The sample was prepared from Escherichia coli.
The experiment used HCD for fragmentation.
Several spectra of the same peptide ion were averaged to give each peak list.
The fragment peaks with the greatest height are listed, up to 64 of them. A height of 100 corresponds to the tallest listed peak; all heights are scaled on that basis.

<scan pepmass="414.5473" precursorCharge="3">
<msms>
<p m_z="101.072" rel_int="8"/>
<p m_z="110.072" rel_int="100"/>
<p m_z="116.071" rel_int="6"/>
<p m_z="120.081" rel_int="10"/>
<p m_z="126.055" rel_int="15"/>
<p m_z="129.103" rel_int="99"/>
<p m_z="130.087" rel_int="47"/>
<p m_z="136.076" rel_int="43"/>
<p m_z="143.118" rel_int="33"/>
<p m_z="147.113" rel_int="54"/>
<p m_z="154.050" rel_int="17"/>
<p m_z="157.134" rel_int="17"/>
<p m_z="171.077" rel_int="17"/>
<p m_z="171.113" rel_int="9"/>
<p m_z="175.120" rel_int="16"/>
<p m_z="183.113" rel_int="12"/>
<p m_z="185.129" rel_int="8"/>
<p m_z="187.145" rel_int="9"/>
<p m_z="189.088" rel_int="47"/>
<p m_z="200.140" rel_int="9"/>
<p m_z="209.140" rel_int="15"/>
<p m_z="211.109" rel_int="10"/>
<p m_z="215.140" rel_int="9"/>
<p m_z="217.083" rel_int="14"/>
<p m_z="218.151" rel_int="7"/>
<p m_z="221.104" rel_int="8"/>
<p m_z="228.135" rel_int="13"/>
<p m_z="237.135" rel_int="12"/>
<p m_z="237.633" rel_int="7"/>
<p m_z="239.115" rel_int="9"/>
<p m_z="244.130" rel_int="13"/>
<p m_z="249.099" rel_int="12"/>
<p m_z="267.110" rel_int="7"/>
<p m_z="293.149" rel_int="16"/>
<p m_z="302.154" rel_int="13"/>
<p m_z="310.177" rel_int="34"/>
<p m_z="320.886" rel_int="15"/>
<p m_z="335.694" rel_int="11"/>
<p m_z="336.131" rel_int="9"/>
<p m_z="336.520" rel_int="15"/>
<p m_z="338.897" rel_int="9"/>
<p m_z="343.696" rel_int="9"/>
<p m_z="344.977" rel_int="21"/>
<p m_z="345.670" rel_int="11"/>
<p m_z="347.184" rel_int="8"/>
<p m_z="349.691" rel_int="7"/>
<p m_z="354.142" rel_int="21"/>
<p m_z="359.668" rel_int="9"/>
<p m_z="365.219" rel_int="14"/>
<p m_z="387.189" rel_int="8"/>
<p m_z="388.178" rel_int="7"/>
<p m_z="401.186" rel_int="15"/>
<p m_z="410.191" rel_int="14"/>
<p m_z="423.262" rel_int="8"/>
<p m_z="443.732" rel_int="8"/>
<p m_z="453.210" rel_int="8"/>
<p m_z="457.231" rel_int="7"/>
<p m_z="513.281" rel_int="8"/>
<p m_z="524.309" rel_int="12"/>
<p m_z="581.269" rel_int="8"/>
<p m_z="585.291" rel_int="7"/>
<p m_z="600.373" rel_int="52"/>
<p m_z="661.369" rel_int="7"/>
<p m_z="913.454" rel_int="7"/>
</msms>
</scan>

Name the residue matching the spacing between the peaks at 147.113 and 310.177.
The difference is 163.064, which corresponds to tyrosine (Y), residue mass 163.063.

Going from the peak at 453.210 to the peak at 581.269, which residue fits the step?
The difference is 128.059, which corresponds to glutamine (Q), residue mass 128.059.

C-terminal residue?
The residue is lysine (K).

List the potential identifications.
SEHVQHTLYK
Conf.: secure, 99%

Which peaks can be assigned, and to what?
ion	m/z
immonium Q	101.07
immonium H	110.07
y1-H2O	129.10
y1-NH3	130.09
immonium Y	136.08
y1	147.11
int TL-CO	187.15
a2	189.09
int VQ-CO	200.14
int HV-CO	209.14
int TL	215.14
b2	217.08
int HT-H2O	221.10
int VQ	228.14
int HV	237.14
int HT	239.12
int EH-H2O	249.10
int EH	267.11
y2-NH3	293.15
y2	310.18
b3-H2O	336.13
b3	354.14
b6++	359.67
b7-H2O++	401.19
b7++	410.19
y3	423.26
b4	453.21
y8++	513.28
y4	524.31
b5	581.27
y5	661.37

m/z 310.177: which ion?
Ion: y2. m/z: 310.177. Corresponds to the last 2 residues (YK), charge 1+.

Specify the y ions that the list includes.
y1, y2, y3, y4, y5 and y8.